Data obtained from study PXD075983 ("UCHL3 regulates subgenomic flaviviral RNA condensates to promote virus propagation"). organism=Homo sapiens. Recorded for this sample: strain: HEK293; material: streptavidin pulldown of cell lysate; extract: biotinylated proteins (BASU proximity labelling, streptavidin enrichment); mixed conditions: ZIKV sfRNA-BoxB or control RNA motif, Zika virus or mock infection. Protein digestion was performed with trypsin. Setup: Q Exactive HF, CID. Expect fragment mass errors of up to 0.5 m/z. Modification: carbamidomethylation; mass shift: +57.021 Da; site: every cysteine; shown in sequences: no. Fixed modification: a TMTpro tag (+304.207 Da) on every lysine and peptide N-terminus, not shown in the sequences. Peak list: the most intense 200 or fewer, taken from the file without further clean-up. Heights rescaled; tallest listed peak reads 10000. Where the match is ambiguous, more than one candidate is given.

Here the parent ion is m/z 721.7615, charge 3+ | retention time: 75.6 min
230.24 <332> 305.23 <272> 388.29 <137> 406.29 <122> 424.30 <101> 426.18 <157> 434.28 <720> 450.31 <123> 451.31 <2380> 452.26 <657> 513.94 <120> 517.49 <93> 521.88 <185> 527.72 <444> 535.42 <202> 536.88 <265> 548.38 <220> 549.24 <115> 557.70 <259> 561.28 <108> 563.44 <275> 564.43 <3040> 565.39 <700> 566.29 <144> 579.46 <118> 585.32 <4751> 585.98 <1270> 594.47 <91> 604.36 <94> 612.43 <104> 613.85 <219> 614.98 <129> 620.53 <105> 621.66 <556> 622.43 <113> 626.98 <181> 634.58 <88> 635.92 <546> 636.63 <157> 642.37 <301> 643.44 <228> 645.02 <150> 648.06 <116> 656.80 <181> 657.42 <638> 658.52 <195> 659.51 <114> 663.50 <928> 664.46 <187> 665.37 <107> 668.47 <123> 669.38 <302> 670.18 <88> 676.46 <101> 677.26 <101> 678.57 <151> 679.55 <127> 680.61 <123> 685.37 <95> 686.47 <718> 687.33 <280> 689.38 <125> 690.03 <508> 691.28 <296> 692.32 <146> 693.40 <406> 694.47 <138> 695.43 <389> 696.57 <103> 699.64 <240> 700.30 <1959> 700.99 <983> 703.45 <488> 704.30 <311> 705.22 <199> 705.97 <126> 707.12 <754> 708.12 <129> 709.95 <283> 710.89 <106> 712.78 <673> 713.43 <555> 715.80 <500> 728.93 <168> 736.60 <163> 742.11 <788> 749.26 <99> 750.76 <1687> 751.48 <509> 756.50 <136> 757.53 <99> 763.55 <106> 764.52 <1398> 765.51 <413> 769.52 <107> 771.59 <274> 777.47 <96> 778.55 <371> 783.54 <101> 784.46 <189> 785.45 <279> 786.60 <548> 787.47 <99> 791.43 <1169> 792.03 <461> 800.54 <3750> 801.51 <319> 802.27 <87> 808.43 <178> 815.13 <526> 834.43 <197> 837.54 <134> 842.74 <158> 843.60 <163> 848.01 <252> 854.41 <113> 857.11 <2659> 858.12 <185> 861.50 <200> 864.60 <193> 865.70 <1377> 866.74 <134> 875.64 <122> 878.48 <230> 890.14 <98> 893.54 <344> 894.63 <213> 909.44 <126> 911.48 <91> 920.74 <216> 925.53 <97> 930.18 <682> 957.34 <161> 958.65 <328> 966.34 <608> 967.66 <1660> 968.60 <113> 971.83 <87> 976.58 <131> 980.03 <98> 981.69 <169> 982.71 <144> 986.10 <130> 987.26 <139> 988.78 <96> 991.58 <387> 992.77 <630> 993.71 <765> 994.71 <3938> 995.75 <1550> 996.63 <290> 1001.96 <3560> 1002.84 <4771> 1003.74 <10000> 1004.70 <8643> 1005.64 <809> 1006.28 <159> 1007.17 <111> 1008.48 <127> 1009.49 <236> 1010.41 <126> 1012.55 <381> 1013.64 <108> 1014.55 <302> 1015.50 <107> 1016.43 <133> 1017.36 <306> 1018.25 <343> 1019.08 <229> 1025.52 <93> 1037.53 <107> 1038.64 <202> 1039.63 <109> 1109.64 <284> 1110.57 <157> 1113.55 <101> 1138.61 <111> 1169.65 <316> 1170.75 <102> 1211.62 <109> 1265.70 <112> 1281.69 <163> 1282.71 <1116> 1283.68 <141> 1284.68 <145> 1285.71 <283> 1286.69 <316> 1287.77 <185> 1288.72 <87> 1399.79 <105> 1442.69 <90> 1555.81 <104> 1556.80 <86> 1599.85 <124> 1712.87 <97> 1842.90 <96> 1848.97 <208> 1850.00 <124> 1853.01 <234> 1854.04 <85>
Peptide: ETSKDTETVLK
Posterior probability: 99%
PTMs: only the fixed ones
Molecular formula: C76[13C]21H166N16[15N]6O31
Intensity explained: 34%
Bond coverage: 10 of 10
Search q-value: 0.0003
Observed mass: 2162.263 Da
Order not shown by the fragments: none
Fragment ions: y1 at 451.31, y2 at 564.43, y3 at 663.50, y4 at 764.52, y5 at 893.54, y6 at 994.71, y7 at 1109.64, y8++ at 771.59, y9++ at 815.13, y10++ at 865.70, b2 at 535.42, b5 at 1169.65, b5++ at 585.32, b6++ at 635.92, b7++ at 700.30, b8++ at 750.76, b9++ at 800.54, b10++ at 857.11, b9-H2O++ at 791.43, b10-H2O++ at 848.01, y1 13C at 452.26, y2 13C at 565.39, y3 13C at 664.46, y4 13C at 765.51, y5 13C at 894.63, y6 13C at 995.75, y7 13C at 1110.57, b5 13C at 1170.75